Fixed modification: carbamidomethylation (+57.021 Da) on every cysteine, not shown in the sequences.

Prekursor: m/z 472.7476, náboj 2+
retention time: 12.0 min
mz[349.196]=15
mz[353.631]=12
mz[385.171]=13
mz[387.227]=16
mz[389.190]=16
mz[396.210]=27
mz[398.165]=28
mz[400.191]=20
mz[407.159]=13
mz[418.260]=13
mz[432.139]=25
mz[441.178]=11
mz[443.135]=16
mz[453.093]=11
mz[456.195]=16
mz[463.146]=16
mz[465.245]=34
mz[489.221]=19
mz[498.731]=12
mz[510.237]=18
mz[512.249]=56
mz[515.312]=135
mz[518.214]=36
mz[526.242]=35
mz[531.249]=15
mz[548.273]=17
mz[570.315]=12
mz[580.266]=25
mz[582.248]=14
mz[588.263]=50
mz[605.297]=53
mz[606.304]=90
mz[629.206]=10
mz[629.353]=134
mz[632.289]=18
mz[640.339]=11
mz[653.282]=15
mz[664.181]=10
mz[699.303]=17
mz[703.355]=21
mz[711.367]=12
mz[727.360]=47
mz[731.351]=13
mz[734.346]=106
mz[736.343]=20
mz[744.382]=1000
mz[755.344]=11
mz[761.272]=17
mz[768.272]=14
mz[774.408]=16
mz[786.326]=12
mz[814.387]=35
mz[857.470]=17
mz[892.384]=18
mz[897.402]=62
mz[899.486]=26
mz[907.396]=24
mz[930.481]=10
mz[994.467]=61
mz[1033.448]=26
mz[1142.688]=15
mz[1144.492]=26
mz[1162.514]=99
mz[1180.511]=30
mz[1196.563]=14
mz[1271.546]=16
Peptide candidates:
1) SIDNPAISK (confidence 99%)
Modified residues: none; Monoisotopic mass: 943.4975 Da; Precursor mass error: -17.8 ppm; Intensity explained: 49%; Protein match: Uncharacterized protein (PDIGIT_LOCUS8140, A0A9W4UG25); Location: 44-52; Residues whose order the peaks leave open: A6-I7, S8-K9
Labelled peaks:
* 398.165 = int. DNPA
* 418.260 = y4
* 515.312 = y5
* 580.266 = b6-H2O
* 629.353 = y6
* 711.367 = b7
* 727.360 = y7-NH3
* 744.382 = y7
* 857.470 = y8

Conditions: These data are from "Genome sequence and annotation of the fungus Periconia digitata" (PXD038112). The sample originates from Periconia digitata. Experimental condition: strain: Y3 (CNCM I-4278); material: mycelium. Peptides were generated by digestion with trypsin. Note that the instrument was timsTOF Pro.